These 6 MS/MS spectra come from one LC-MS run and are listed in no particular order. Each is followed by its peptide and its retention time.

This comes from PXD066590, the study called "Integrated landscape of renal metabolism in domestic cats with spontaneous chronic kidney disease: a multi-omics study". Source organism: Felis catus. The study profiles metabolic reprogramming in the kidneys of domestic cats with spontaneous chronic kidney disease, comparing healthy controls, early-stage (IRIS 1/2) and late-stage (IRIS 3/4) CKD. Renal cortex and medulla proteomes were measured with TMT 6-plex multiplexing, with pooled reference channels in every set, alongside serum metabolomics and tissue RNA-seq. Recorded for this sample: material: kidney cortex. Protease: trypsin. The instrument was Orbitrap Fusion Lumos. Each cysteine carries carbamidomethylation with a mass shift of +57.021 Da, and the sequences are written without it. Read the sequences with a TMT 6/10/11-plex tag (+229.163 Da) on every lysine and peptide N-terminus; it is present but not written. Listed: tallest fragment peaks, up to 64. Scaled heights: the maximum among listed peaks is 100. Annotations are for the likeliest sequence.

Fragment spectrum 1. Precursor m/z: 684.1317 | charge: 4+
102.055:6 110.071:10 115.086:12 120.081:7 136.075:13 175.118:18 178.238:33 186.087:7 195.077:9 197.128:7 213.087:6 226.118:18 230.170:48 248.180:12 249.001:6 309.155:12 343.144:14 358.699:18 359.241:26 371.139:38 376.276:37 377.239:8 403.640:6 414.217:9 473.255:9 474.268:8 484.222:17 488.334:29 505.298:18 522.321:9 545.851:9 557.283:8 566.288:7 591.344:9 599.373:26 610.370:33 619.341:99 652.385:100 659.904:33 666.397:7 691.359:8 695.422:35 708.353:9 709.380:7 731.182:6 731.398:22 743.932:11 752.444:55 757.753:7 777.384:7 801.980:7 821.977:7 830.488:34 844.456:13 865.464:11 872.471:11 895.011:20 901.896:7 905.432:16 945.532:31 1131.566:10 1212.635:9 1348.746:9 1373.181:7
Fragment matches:
- imm. E, 102.06
- imm. F, 120.08
- int(NA), 186.09
- int(PQ), 226.12
- intact tag, 230.17
- y1, 376.28
- b1, 377.24
- y4^2, 488.33
- b2, 505.30
- y5^2, 545.85
- a3, 591.34
- y6^2, 610.37
- b3, 619.34
- y7^2, 659.90
- y8^2, 695.42
- y9-17^2, 743.93
- y9^2, 752.44
- y10^2, 801.98
- y11-17^2, 821.98
- y11^2, 830.49
- b5, 844.46
- y12^2, 895.01
- y13^2, 945.53
- b8, 1131.57
Potential peptides:
#1 FQNPQTEGVNAVEDEIKK (99%)
Retention time: 111.6 min

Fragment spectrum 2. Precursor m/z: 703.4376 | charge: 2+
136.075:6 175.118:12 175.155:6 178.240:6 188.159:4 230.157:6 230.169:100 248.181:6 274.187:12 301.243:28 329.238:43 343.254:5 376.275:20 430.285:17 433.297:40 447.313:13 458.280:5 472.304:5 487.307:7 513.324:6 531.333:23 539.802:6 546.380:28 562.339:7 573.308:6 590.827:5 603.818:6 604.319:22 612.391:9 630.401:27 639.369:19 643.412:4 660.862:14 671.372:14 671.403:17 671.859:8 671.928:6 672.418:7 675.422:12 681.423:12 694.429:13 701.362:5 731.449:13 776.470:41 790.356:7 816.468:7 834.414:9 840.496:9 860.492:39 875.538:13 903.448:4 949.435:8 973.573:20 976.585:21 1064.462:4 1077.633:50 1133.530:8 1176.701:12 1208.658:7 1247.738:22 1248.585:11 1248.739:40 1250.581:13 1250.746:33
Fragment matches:
- intact tag, 230.17
- a1, 301.24
- b1, 329.24
- y1, 376.28
- b2, 430.29
- y2, 433.30
- b3-18, 513.32
- b3, 531.33
- y3, 546.38
- b4-18, 612.39
- b4, 630.40
- y4, 675.42
- prec-18^2, 694.43
- b5, 731.45
- y5, 776.47
- b6, 860.49
- y6, 875.54
- b7, 973.57
- y7, 976.59
- y8, 1077.63
Potential peptides:
#1 VTTVTEIGK (99%)
Retention time: 69.6 min

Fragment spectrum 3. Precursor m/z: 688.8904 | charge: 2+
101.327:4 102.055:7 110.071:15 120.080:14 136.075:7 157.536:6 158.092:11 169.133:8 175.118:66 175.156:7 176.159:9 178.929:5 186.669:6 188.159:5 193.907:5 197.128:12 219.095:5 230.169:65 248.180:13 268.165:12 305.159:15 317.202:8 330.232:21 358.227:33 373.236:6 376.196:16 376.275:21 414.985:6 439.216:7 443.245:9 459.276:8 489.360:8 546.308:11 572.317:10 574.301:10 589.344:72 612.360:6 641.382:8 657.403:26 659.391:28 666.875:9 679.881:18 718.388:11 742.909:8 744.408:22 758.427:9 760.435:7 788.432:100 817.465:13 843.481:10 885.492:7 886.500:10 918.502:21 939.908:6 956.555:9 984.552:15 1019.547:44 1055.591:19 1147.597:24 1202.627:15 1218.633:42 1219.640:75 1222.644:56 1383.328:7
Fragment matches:
- imm. E, 102.06
- imm. F, 120.08
- y1-17, 158.09
- int(PV-28), 169.13
- y1, 175.12
- int(PV), 197.13
- intact tag, 230.17
- int(PVA), 268.17
- y2-17, 305.16
- a1, 330.23
- b1, 358.23
- y3-17, 376.20
- b2, 459.28
- b3, 546.31
- y5-17, 572.32
- y5, 589.34
- b4-18, 641.38
- b4, 659.39
- prec-18^2, 679.88
- y6, 718.39
- a5, 760.44
- b5, 788.43
- b6, 885.49
- y8, 918.50
- a7, 956.56
- b7, 984.55
- y9, 1019.55
- b8, 1055.59
Potential peptides:
#1 QTSLEPVAFR (99%)
Retention time: 72.2 min

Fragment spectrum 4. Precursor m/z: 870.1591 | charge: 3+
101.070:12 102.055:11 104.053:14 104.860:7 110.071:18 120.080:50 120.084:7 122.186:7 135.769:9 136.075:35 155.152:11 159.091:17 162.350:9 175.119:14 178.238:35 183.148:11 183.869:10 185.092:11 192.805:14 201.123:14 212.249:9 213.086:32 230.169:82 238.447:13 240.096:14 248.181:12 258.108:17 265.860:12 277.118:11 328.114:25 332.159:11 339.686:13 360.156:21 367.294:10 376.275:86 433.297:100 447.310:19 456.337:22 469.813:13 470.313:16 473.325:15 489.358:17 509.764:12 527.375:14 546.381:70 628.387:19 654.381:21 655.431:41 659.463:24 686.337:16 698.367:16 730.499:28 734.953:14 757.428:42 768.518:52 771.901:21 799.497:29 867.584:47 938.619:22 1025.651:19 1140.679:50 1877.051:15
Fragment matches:
- imm. Q, 101.07
- imm. E, 102.06
- imm. F, 120.08
- imm. Y, 136.08
- int(DP-28), 185.09
- int(DP), 213.09
- intact tag, 230.17
- int(DPD), 328.11
- int(PDF), 360.16
- y1, 376.28
- y2, 433.30
- b2, 456.34
- b3, 527.38
- y3, 546.38
- b4, 655.43
- y4, 659.46
- y5, 730.50
- b5, 768.52
- b6, 867.58
- b7, 938.62
- b8, 1025.65
- b9, 1140.68
Potential peptides:
#1 LIAQIVASDPDFYSEAILGK (99%)
Retention time: 160.8 min

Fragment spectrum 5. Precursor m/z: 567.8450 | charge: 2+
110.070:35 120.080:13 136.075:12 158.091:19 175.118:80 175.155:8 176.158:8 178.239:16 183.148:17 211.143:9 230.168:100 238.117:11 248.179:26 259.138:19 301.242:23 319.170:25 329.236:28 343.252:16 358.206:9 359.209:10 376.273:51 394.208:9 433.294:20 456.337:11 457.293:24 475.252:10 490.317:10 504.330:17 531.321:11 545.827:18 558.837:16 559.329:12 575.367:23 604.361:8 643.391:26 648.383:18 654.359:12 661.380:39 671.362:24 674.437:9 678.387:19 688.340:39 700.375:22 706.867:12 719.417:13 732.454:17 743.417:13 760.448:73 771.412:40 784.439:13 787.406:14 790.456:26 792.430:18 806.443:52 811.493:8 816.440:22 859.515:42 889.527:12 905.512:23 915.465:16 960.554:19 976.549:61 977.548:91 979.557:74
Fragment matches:
- imm. F, 120.08
- y1-17, 158.09
- y1, 175.12
- intact tag, 230.17
- y2-17, 259.14
- a1, 301.24
- b1, 329.24
- y3-17, 358.21
- b2, 457.29
- y5, 531.32
- prec-18^2, 558.84
- prec-17^2, 559.33
- b3, 604.36
- b4, 661.38
- y6, 678.39
- a5, 732.45
- b5-17, 743.42
- b5, 760.45
- y7, 806.44
- b6, 859.52
- b7, 960.55
Potential peptides:
#1 VQFGVVTR (99%)
Likely co-fragmented peptide: GGSQEVQLVAAGK (3+, m/z 568.00): y1 376.27, y2 433.29, y3 504.33, y4 575.37, y5 674.44, b5 688.34, b6 787.41, b7 915.47
Retention time: 63.0 min

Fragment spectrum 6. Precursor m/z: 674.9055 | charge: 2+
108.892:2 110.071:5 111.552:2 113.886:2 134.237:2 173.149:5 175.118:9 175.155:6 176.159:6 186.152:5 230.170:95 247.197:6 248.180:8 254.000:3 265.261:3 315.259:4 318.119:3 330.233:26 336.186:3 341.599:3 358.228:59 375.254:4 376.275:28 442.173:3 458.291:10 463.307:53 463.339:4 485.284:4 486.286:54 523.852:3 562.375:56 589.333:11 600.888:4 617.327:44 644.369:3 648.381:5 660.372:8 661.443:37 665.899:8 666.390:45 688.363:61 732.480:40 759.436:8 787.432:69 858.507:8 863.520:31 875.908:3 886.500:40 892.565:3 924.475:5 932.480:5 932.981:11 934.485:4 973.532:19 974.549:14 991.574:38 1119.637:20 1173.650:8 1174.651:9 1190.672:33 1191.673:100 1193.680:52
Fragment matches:
- intact tag, 230.17
- a1, 330.23
- b1, 358.23
- y1, 376.28
- a2, 458.29
- y2, 463.31
- b2, 486.29
- y3, 562.38
- a3, 589.33
- b3, 617.33
- a4, 660.37
- y4, 661.44
- prec-18^2, 665.90
- prec-17^2, 666.39
- b4, 688.36
- y5, 732.48
- a5, 759.44
- b5, 787.43
- a6, 858.51
- y6, 863.52
- b6, 886.50
- b7, 973.53
- y7-17, 974.55
- y7, 991.57
Potential peptides:
#1 QQMAVVSK (99%)
Retention time: 38.4 min